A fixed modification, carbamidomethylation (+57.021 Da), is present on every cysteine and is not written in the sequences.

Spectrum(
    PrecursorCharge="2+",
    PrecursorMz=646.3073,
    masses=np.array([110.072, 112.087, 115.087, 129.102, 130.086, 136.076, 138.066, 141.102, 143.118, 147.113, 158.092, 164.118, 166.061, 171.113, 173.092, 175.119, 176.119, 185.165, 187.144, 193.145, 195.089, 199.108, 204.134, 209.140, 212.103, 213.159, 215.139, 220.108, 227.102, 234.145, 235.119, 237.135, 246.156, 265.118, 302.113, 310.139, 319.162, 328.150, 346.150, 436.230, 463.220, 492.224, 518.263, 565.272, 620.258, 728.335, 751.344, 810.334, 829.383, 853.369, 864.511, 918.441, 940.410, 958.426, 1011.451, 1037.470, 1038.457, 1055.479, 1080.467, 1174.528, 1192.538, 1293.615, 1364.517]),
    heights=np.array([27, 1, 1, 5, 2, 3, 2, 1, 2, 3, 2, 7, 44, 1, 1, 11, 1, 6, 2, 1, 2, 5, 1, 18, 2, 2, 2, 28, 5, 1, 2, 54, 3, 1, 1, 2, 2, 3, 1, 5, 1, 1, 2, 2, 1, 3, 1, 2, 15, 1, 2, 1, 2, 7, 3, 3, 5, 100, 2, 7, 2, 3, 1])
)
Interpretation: VHPETYEW(kyn)AR [90%]
Modifications: oxidation to kynurenine on W8
Chemical formula: C58H82N16O18
Calculated monoisotopic mass: 1290.5993 Da
Error: +0.6 ppm
Explained intensity: 67%
Cleavages seen: 9 of 9
Order not shown by the fragments: none
Explained peaks: y8 (1055.479); b2 (237.135); imm. H (110.072); a2 (209.140); y6 (829.383); y1 (175.119); y9-H2O (1174.528); y7 (958.426); PE internal (227.102); y3 (436.230); PE-CO internal (199.108); y8-NH3 (1038.457); y8-H2O (1037.470); y5 (728.335); PET internal (328.150); y2 (246.156); imm. Y (136.076); HP internal (235.119); y9 (1192.538); PETYEW(kyn) internal (810.334); y4 (565.272); y7-H2O (940.410); y1-NH3 (158.092); PET-H2O internal (310.139); PETYE internal (620.258); TY internal (265.118); imm. R-NH3 (112.087)

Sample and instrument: The study covers Spodoptera frugiperda and Trichoplusia ni. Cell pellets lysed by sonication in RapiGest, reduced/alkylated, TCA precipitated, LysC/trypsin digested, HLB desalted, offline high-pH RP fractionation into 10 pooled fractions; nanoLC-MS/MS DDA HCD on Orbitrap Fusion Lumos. Sample details: strain: Sf21; material: cells; extract: tryptic peptides, high pH reversed-phase prefractionated; method: MaxQuant Andromeda peak list, HCD FTMS. Digested with trypsin. The software merged each recognised isotope cluster into one peak at charge 1.